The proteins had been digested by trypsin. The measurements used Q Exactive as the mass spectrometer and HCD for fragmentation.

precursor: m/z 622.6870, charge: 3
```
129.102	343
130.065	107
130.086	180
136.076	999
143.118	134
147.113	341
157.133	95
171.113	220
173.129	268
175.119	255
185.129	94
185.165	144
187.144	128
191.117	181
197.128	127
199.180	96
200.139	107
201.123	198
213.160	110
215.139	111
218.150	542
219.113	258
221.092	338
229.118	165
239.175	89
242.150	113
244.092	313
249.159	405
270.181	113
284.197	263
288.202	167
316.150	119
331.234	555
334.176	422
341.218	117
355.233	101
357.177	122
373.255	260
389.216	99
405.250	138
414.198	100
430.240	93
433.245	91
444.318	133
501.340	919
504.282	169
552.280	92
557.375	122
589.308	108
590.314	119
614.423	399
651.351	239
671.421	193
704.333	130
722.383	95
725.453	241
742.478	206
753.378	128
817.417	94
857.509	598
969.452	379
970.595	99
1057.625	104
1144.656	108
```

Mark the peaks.
mz,ion
147.113,y1 +K
218.150,y2 +A
331.234,y3 +L
444.318,y4 +I
501.340,y5 +G
614.423,y6 +I
742.478,y7 +Q
857.509,y8 +D
970.595,y9 +L
1057.625,y10 +S
1144.656,y11 +S
221.092,b2 +YG
334.176,b3 +L
433.245,b4 +V
504.282,b5 +A
651.351,b6 +F
722.383,b7 +A
129.102,y1-H2O
130.086,y1-NH3
200.139,y2-H2O
201.123,y2-NH3
725.453,y7-NH3
405.250,a4
143.118,GL-CO internal
157.133,LA-CO internal
171.113,GL internal
185.129,LA internal
185.165,LV-CO internal
191.117,AF-CO internal
213.160,LV internal
219.113,AF internal
229.118,LD internal
242.150,QI internal
244.092,DQ internal
270.181,GLV internal
284.197,LVA internal
316.150,SLD internal
341.218,GLVA internal
355.233,GILA internal
357.177,LDQ internal
389.216,VAFA internal
414.198,DQIG internal
136.076,imm Y

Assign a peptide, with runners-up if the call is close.
YGLVAFASSLDQIGILAK [almost certain]

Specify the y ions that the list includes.
y1, y2, y3, y4, y5, y6, y7, y8, y9, y10 and y11.

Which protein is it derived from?
Glutamyl-tRNA(Gln) amidotransferase subunit A (gatA, B5Y6V0, Coprothermobacter proteolyticus), residues 195 to 212.